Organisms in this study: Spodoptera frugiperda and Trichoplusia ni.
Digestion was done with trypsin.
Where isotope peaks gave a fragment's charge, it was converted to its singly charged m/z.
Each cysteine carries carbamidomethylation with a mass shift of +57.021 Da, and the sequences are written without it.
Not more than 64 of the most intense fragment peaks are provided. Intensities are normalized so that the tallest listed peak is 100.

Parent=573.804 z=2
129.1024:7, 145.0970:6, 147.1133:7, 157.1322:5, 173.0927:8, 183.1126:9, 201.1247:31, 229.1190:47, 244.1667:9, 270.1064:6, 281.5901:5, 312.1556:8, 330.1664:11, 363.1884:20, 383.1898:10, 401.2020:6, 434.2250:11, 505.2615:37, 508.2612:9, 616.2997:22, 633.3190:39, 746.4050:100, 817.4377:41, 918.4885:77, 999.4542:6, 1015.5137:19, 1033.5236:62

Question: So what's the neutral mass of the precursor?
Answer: 1145.593 Da; that is (m/z − 1.00728) times 2.

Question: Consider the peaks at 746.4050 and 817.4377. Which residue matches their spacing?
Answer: Peak-to-peak difference 71.0327; matches alanine (A), residue mass 71.0371.

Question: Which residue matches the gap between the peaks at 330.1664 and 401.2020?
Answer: The gap is 71.0356, which matches alanine (A), residue mass 71.0371.

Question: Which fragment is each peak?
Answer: 147.1133 is y1, 363.1884 is y3, 434.2250 is y4, 505.2615 is y5, 633.3190 is y6, 746.4050 is y7, 817.4377 is y8, 918.4885 is y9, 1033.5236 is y10, 229.1190 is b2, 330.1664 is b3, 401.2020 is b4, 129.1024 is y1-H2O, 616.2997 is y6-NH3, 1015.5137 is y10-H2O, 508.2612 is y10-H2O++, 312.1556 is b3-H2O, 383.1898 is b4-H2O, 201.1247 is a2, 145.0970 is int(TA-CO), 173.0927 is int(TA)

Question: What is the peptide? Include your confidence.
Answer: LDTALQAASEK (99%)

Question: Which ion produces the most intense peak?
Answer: The m/z 746.4050 peak is y7, meaning the last 7 residues (LQAASEK), charge 1+.

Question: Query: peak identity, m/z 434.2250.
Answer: m/z 434.2250 is labelled y4, which refers to the last 4 residues (ASEK), charge 1+.